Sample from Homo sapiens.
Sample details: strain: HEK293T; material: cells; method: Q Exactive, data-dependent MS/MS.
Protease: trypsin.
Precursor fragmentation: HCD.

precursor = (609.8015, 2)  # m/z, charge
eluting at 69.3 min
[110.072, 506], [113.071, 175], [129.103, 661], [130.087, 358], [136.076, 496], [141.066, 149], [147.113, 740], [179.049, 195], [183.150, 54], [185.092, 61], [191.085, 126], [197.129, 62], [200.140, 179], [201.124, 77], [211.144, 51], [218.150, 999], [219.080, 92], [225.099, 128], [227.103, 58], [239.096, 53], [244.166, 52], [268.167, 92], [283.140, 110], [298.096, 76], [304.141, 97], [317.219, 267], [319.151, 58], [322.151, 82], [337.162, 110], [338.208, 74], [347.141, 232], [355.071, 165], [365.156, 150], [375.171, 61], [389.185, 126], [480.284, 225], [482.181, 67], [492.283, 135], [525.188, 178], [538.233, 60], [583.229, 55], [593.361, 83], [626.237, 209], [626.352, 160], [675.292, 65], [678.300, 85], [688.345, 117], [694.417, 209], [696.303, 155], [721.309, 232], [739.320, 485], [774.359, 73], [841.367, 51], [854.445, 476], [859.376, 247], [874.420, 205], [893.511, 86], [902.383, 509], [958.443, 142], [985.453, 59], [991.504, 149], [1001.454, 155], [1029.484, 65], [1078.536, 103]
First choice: [Carbamyl]-PSHC[Carbamidomethyl]TIYVAK - near certain
PTMs: carbamylation on the N-terminus and carbamidomethylation on C4; Chemical formula: C53H83N15O16S; Calculated monoisotopic mass: 1217.5863 Da; Matched intensity: 69%; Protein: Leucine--tRNA ligase, cytoplasmic (LARS1, Q9P2J5); Residues: 933-942; Taxon: Homo sapiens; Order not fixed by the main ion series: none
Peak annotations:
immonium H	110.07
a(1)+	113.07
y(1)-H2O+	129.10
y(1)-NH3+	130.09
immonium Y	136.08
b(1)+	141.07
y(1)+	147.11
y(2)-H2O+	200.14
y(2)-NH3+	201.12
y(2)+	218.15
internal SH	225.10
internal HC[Carbamidomethyl]	298.10
y(3)+	317.22
a(3)+	337.16
b(3)+	365.16
internal C[Carbamidomethyl]TI	375.17
y(4)+	480.28
b(4)+	525.19
internal C[Carbamidomethyl]TIY	538.23
y(5)+	593.36
b(5)+	626.24
y(6)+	694.42
b(6)-H2O+	721.31
b(6)+	739.32
y(7)+	854.45
b(7)+	902.38
y(8)+	991.50
b(8)+	1001.45
y(9)+	1078.54